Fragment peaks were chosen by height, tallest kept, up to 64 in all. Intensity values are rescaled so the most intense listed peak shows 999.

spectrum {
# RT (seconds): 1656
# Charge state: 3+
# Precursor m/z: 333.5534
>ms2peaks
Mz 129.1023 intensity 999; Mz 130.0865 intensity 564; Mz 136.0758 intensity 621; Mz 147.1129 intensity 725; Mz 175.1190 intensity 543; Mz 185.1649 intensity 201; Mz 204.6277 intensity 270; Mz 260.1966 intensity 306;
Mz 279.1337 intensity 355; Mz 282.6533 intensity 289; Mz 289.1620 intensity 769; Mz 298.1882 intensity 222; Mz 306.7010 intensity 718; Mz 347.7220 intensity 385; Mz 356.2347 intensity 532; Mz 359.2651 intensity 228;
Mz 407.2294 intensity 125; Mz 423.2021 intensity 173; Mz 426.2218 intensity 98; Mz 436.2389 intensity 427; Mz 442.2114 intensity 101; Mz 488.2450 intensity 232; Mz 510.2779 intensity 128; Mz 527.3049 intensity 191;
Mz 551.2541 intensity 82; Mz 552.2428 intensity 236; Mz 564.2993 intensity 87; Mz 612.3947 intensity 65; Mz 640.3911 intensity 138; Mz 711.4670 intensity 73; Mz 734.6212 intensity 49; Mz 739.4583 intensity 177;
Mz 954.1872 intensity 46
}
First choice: RKQNLVIK
Reliability: confident
Elemental formula: C44H83N15O11
Calculated monoisotopic mass: 997.6396 Da
Explained intensity: 35%
Bonds covered: 4 of 7
From protein: F-box DNA helicase 1 (FBH1, Q8NFZ0)
Protein positions: 798-805
Observed mass: 997.638 Da
Order not fixed by the main ion series: R1-N4
Fragment ions:
y1-H2O+: 129.1023
y1-NH3+: 130.0865
y1+: 147.1129
y2+: 260.1966
y3+: 359.2651
b4-NH3+: 510.2779
b4+: 527.3049
a5+: 612.3947
b5+: 640.3911
a6+: 711.4670
b6+: 739.4583

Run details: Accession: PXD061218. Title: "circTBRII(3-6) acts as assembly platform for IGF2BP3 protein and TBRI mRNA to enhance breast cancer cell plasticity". Source organism: Homo sapiens. Experimental condition: strain: MDA-MB-231; material: cell lysate; extract: RNA pull-down with biotinylated antisense probe, on-bead tryptic digest. Enzyme used for proteolysis: trypsin. Mass spectrometer: Orbitrap Exploris 480. Fragmentation method: HCD.